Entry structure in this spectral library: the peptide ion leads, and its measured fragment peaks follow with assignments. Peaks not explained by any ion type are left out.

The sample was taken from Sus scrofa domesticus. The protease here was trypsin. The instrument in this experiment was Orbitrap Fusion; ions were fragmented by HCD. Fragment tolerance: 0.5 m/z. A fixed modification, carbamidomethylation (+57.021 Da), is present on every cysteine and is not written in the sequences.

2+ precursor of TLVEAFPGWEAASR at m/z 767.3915
187.17 / 273 = a2
215.17 / 379 = b2
314.28 / 94 = b3
404.32 / 54 = y4
415.55 / 49 = a4
425.35 / 36 = b4-H2O
437.43 / 44 = y8 2+
443.45 / 40 = b4
486.57 / 28 = a5
514.41 / 48 = b5
515.27 / 21 = b5 isotope
533.45 / 40 = y5
633.66 / 40 = a6
719.70 / 31 = y6
776.67 / 56 = y7
856.78 / 28 = y8-NH3
873.70 / 999 = y8
874.71 / 400 = y8 isotope
1020.82 / 235 = y9
1021.86 / 129 = y9 isotope
1091.93 / 222 = y10
1092.88 / 100 = y10 isotope
1202.86 / 30 = y11-H2O
1220.91 / 155 = y11
1221.89 / 111 = y11 isotope
1320.04 / 67 = y12
1320.99 / 63 = y12 isotope
Match confidence: 99%

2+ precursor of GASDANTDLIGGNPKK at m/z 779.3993
129.15 / 600 = b2 or y1-H2O
147.14 / 197 = y1
198.14 / 116 = b3-H2O
216.13 / 177 = b3
275.22 / 112 = y2
313.05 / 300 = b4-H2O
331.17 / 295 = b4
372.25 / 503 = y3
373.37 / 119 = y3 isotope
384.19 / 158 = b5-H2O
402.10 / 236 = b5
471.31 / 90 = y9 2+
486.39 / 129 = y4
543.40 / 136 = y5
599.27 / 88 = b7-H2O
600.38 / 999 = y6
601.35 / 444 = y6 isotope
713.45 / 487 = y7
714.51 / 269 = y7 isotope
770.68 / 99 = parent-H2O 2+
826.56 / 287 = y8
941.49 / 390 = y9
1042.63 / 349 = y10
1156.73 / 355 = y11
1157.63 / 282 = y11 isotope
1227.66 / 115 = y12
Match confidence: 99%

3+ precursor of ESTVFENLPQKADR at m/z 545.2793
120.13 / 90 = imm F
175.09 / 218 = y1
180.97 / 87 = y3 2+
189.06 / 77 = a2
199.11 / 335 = b2-H2O
300.01 / 172 = b3-H2O
357.73 / 257 = y9 3+ or y6 2+
361.13 / 80 = y3
399.14 / 52 = b4-H2O
414.23 / 59 = y7 2+
471.28 / 167 = y8 2+ or y4-H2O
489.32 / 70 = y4
536.16 / 361 = y9 2+
609.46 / 464 = y10 2+
617.43 / 72 = y5
658.92 / 54 = y11 2+
697.44 / 70 = y6-NH3
714.37 / 999 = y6
715.45 / 365 = y6 isotope
941.53 / 241 = y8
942.51 / 55 = y8 isotope
1070.56 / 69 = y9
1071.68 / 52 = y9 isotope
1217.66 / 61 = y10
Match confidence: 99%